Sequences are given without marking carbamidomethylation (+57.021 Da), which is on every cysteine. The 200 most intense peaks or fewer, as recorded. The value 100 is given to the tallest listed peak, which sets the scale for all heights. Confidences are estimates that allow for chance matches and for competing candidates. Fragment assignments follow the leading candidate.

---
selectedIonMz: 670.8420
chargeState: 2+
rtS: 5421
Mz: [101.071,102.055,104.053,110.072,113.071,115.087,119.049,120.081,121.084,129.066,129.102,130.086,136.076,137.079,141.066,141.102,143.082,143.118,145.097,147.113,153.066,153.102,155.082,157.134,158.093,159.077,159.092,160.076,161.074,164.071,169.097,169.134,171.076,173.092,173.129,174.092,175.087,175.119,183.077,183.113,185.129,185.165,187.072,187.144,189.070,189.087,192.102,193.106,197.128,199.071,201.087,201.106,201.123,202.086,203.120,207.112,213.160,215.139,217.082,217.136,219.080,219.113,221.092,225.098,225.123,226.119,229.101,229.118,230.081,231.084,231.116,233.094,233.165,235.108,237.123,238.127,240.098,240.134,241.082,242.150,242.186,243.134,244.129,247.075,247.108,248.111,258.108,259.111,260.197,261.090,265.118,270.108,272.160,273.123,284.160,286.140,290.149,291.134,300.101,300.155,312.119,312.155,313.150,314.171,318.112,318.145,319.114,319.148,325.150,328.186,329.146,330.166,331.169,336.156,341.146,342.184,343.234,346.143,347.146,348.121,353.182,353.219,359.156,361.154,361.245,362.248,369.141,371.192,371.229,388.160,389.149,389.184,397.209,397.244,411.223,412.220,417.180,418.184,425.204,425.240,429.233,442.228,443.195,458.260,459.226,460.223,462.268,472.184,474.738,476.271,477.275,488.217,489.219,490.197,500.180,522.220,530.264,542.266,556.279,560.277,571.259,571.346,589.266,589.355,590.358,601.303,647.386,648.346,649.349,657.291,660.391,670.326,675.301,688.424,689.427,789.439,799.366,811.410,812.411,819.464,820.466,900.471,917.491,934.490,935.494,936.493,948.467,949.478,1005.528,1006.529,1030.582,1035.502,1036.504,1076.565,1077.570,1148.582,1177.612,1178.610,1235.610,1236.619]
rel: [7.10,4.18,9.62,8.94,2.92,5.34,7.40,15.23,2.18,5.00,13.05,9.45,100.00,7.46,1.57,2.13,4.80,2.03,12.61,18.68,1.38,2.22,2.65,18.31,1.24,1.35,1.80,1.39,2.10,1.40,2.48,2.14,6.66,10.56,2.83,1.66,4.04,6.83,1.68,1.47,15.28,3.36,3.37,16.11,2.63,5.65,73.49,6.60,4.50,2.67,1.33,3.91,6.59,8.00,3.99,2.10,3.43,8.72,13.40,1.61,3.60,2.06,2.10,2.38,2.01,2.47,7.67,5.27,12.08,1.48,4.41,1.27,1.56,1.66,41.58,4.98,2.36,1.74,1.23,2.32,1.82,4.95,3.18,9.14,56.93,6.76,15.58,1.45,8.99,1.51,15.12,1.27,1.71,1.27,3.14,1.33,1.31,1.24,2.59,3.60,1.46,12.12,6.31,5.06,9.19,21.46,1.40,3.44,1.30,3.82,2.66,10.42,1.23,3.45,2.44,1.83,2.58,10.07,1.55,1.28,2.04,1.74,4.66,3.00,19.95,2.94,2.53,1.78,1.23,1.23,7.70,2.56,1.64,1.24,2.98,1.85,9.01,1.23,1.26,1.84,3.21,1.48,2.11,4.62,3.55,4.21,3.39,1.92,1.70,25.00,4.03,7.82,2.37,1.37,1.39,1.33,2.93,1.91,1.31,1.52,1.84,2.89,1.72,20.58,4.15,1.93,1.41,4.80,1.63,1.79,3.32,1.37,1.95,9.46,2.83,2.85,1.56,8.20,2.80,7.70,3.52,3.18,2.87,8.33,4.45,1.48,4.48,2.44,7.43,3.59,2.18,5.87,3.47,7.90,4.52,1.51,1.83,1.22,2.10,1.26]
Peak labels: 147.113 y1, 260.197 y2, 361.245 y3, 476.271 y4, 589.355 y5, 688.424 y6, 819.464 y7, 934.490 y8, 1005.528 y9, 1076.565 y10, 1177.612 y11, 265.118 b2, 336.156 b3, 522.220 b5, 129.102 y1-H2O, 130.086 y1-NH3, 242.186 y2-H2O, 343.234 y3-H2O, 458.260 y4-H2O, 571.346 y5-H2O, 247.108 b2-H2O, 318.145 b3-H2O, 389.184 b4-H2O, 237.123 a2, 115.087 internal-AA-CO, 143.082 internal-AA, 145.097 internal-TA-CO, 155.082 internal-TA-H2O, 159.077 internal-AD-CO, 173.092 internal-TA, 185.165 internal-VI-CO, 187.072 internal-AD, 187.144 internal-TL-CO, 197.128 internal-TL-H2O, 201.123 internal-ID-CO, 203.120 internal-MV-CO, 213.160 internal-VI, 215.139 internal-TL, 219.080 internal-DM-CO, 226.119 internal-TAA-H2O, 229.118 internal-ID, 231.116 internal-MV, 244.129 internal-TAA, 247.075 internal-DM, 258.108 internal-AAD, 318.112 internal-ADM, 328.186 internal-VID, 346.143 internal-DMV, 359.156 internal-TAAD, 389.149 internal-AADM, 417.180 internal-ADMV, 429.233 internal-VIDT, 459.226 internal-DMVI, 104.053 imm(M), 136.076 imm(Y), 137.079 imm(Y) 13C, 238.127 a2 13C, 248.111 b2-H2O 13C, 259.111 internal-AAD 13C, 319.114 internal-ADM 13C, 319.148 b3-H2O 13C, 347.146 internal-DMV 13C, 362.248 y3 13C, 418.184 internal-ADMV 13C, 477.275 y4 13C, 590.358 y5 13C, 689.427 y6 13C, 820.466 y7 13C, 935.494 y8 13C, 936.493 y8 13C2, 1006.529 y9 13C, 1077.570 y10 13C, 1178.610 y11 13C
Best match: YTAADMVIDTLK
Chance of being right: 99%
Modifications: none | Elemental formula: C59H97N13O20S | Share of listed intensity explained: 57%
Probable co-eluting peptide: TDIEGMESLSHYWSTVR/3 at m/z 670.98, with 175.119 y1, 217.082 b2, 330.166 b3, 462.268 y4, 648.346 y5, 811.410 y6, 948.467 y7, 1035.502 y8, 1148.582 y9, 1235.610 y10

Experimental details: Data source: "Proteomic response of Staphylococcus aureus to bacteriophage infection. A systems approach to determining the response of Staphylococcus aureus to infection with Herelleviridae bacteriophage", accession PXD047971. The sample analysed here came from Staphylococcus aureus. Experimental condition: strain: SA191REV (sequence type 239); material: cells; medium: LB. Enzyme: trypsin. The mass spectrometer used for acquisition was Q Exactive HF.